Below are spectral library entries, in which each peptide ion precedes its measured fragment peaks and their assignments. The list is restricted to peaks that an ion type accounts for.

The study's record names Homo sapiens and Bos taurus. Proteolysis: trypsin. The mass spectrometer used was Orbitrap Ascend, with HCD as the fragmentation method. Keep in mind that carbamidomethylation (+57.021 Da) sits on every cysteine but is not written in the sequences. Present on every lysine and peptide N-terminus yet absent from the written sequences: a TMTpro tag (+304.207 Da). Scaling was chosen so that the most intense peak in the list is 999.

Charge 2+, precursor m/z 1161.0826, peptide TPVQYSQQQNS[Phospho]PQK
305.212 -- 250 (intact tag)
325.185 -- 78 (internal PVQ)
378.264 -- 127 (a1)
406.259 -- 981 (b1)
451.316 -- 419 (y1)
574.384 -- 88 (a3)
579.374 -- 67 (y2)
602.378 -- 292 (b3)
676.426 -- 999 (y3)
730.435 -- 312 (b4)
745.447 -- 249 (y4-H3PO4)
859.486 -- 189 (y5-H3PO4)
893.496 -- 216 (b5)
957.462 -- 52 (y5)
980.523 -- 85 (b6)
987.543 -- 58 (y6-H3PO4)
1068.495 -- 51 (y6-NH3)
1090.585 -- 109 (b7-H2O)
1108.591 -- 104 (b7)
1112.099 -- 157 (p-H3PO4²⁺)
1196.561 -- 67 (y7-NH3)
1236.638 -- 89 (b8)
1324.616 -- 56 (y8-NH3)
1330.691 -- 98 (y9-H3PO4)
1364.709 -- 64 (b9)
1478.746 -- 68 (b10)
1493.766 -- 48 (y10-H3PO4)
1547.770 -- 262 (b11-H3PO4)
1548.772 -- 435 (b11-H3PO4 isotope)
1817.925 -- 67 (y13-H3PO4)
Match probability: 99%

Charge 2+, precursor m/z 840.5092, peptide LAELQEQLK
390.306 -- 270 (a1)
418.295 -- 786 (b1)
451.312 -- 999 (y1)
489.325 -- 258 (b2)
564.394 -- 351 (y2)
618.365 -- 370 (b3)
692.441 -- 309 (y3)
731.451 -- 234 (b4)
821.480 -- 254 (y4)
831.990 -- 366 (p-NH3²⁺)
859.508 -- 387 (b5)
949.563 -- 241 (y5)
988.534 -- 285 (b6)
1062.630 -- 325 (y6)
1116.616 -- 303 (b7)
1191.659 -- 254 (y7)
1229.679 -- 304 (b8)
1262.719 -- 349 (y8)
Match probability: 99%

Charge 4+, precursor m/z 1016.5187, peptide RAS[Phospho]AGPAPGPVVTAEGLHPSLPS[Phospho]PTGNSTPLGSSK
235.117 -- 72 (internal HP)
305.212 -- 119 (intact tag)
336.706 -- 83 (b4-H3PO4²⁺)
446.770 -- 495 (y6²⁺)
449.261 -- 118 (b7-H3PO4²⁺)
451.315 -- 285 (y1)
498.248 -- 280 (b7²⁺)
538.346 -- 230 (y2)
575.286 -- 79 (b9²⁺)
601.367 -- 100 (b3-H3PO4)
624.358 -- 77 (b11-H3PO4²⁺)
625.378 -- 282 (y3)
673.342 -- 115 (b11²⁺)
682.398 -- 654 (y4)
722.876 -- 78 (b12²⁺)
723.380 -- 112 (b12²⁺ isotope)
746.378 -- 75 (b20³⁺)
795.482 -- 143 (y5)
808.426 -- 65 (y14-H3PO4²⁺)
857.413 -- 68 (y14²⁺)
892.533 -- 999 (y6)
897.514 -- 89 (b7-H3PO4)
978.036 -- 74 (b18-H3PO4²⁺)
995.482 -- 209 (b7)
1027.024 -- 94 (b18²⁺)
1027.521 -- 158 (b18²⁺ isotope)
1080.611 -- 74 (y8)
1167.097 -- 135 (b21-NH3²⁺)
1175.609 -- 68 (b21²⁺)
1176.108 -- 178 (b21²⁺ isotope)
1398.176 -- 68 (b25-NH3²⁺)
1449.771 -- 94 (y12)
1528.766 -- 117 (b13-NH3)
Match probability: 95%